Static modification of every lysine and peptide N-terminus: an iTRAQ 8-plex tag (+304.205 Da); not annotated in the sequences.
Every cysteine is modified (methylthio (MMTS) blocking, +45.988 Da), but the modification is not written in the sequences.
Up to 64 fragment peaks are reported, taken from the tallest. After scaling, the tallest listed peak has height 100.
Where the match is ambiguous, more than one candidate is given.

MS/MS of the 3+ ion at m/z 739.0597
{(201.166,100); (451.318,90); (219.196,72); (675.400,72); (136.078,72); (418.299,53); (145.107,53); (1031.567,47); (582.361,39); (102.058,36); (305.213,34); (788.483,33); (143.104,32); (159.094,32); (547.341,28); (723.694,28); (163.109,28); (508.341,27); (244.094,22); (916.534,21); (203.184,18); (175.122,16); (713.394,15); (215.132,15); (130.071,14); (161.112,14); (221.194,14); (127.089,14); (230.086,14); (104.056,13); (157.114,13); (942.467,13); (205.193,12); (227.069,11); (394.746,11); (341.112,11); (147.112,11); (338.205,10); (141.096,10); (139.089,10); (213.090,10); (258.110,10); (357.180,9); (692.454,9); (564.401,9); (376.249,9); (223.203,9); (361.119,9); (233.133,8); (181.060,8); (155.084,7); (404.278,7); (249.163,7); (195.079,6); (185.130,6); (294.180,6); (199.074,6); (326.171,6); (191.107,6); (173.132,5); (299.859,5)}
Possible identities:
1. IEQIQDLENDMMK (99%)
Mass error: +3.9 ppm | Cleavages seen: 10 of 12 | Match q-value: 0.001 | Measured neutral mass: 2214.157 Da | Residues the ladder does not order: L7-E8, N9-D10
Assignments:
104.056,imm. M
305.213,whole tag
357.180,IQD internal
361.119,NDM internal
418.299,b1
451.318,y1
547.341,b2
582.361,y2
675.400,b3
713.394,y3
788.483,b4
916.534,b5
942.467,y5
1031.567,b6

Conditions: Organisms in this study: Lupinus albus and Lupinus mutabilis. Axes ground in liquid nitrogen, Tris buffer extraction, TCA/acetone precipitation, FASP digestion, iTRAQ 8plex labelling, pooled, high-pH reversed-phase fractionation (25 fractions), LC-MS/MS on Q Exactive. The digesting enzyme was trypsin. The data come from Q Exactive.